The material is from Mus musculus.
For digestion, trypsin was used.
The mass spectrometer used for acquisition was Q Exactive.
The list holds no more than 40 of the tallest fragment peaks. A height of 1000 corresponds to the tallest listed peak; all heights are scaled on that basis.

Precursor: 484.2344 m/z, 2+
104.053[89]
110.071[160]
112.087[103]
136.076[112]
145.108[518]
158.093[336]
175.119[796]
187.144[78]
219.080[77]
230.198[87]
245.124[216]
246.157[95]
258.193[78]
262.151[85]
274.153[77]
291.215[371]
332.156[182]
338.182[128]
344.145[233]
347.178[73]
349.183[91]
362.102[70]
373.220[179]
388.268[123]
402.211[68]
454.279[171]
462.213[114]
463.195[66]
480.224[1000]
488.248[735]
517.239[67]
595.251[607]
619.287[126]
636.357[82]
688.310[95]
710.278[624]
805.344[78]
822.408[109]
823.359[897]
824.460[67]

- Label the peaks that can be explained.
  175.119 y1
262.151 y2
349.183 y3
480.224 y4
595.251 y5
710.278 y6
258.193 b1
373.220 b2
488.248 b3
619.287 b4
158.093 y1-NH3
245.124 y2-NH3
332.156 y3-NH3
462.213 y4-H2O
463.195 y4-NH3
688.310 b5-H2O
230.198 a1
219.080 MS internal
362.102 DDM internal
104.053 M immonium
112.087 R-NH3 immonium
145.108 whole tag

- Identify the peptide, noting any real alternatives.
  [+144.1021]-IDDMSSR (firm)

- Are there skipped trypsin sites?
  No missed sites.

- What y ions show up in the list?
  y1, y2, y3, y4, y5 and y6.